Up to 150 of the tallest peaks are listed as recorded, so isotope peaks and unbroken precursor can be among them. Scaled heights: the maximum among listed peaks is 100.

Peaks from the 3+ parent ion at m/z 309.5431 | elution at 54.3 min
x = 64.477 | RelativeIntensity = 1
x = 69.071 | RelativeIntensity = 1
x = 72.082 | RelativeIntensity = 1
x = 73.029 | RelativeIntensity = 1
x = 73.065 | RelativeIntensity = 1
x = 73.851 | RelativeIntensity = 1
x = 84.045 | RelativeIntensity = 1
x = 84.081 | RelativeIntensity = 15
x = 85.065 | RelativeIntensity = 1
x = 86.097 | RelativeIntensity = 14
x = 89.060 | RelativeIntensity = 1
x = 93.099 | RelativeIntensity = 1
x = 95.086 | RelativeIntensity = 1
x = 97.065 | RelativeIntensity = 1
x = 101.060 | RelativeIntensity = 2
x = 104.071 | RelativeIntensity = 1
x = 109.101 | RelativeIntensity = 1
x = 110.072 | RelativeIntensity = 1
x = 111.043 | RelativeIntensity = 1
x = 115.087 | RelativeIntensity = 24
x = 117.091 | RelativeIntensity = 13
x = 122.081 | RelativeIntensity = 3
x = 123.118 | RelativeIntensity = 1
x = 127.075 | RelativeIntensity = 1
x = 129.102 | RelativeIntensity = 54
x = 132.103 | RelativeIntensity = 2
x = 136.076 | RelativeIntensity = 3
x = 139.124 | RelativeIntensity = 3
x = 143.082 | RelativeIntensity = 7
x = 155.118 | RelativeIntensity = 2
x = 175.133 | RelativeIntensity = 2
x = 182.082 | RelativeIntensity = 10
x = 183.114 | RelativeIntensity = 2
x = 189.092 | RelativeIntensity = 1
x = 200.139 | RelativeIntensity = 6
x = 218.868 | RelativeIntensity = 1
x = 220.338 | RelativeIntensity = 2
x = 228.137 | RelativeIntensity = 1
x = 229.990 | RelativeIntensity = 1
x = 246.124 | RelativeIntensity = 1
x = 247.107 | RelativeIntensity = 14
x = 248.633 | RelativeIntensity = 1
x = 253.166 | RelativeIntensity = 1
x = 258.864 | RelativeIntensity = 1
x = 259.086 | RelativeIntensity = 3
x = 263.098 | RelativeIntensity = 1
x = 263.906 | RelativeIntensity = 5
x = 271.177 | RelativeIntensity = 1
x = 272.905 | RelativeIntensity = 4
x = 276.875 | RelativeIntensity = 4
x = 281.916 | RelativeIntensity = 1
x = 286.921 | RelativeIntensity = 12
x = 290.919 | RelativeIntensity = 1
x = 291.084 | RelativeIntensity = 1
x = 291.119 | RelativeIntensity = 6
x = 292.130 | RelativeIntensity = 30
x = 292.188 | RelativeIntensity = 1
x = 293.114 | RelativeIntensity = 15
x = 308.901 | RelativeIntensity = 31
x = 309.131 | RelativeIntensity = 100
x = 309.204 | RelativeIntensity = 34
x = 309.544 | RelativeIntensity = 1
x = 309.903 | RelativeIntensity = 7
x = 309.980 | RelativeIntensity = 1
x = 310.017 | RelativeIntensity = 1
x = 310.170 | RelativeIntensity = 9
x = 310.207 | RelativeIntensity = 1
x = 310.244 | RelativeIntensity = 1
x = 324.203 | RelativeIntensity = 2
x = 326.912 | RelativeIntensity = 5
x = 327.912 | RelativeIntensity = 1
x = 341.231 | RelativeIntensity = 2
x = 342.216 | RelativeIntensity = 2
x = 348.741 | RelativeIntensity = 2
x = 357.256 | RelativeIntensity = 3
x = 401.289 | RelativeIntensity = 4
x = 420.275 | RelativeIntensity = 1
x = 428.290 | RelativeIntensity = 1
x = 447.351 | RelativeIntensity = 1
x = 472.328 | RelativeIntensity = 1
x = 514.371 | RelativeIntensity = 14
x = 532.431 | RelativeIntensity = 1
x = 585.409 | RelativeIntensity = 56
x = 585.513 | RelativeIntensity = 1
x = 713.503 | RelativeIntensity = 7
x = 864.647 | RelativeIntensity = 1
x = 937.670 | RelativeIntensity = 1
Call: AAAKALRIL
Confidence in the match: firm, 99%
Lower-ranked matches: none close
Calculated monoisotopic mass: 925.6073 Da | Backbone bonds with an ion: 7 of 8 | From protein: Double-stranded RNA-binding protein Staufen homolog 1 (STAU1, O95793) | Residues: 152-160 | Organism: Homo sapiens | Measured neutral mass: 925.607 Da | Residues whose order the peaks leave open: R7-I8
Fragment assignments: {"84.081": "K-NH3 immonium", "86.097": "L/I immonium", "115.087": "a(2)", "132.103": "y(1)", "143.082": "b(2)", "271.177": "int(AAK)", "309.544": "p^3+", "324.203": "b(4)-H2O", "341.231": "int(ALR)", "342.216": "b(4)", "348.741": "y(6)-NH3^2+", "357.256": "y(6)^2+", "401.289": "y(3)", "428.290": "y(8)^2+", "514.371": "y(4)", "585.409": "y(5)", "713.503": "y(6)"}

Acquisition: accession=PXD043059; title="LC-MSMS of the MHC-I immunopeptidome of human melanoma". The analysed material came from Homo sapiens. Conditions of this sample: extract: MHC class I immunoprecipitated peptides. The peptides were measured without protease digestion. MS used: orbitrap.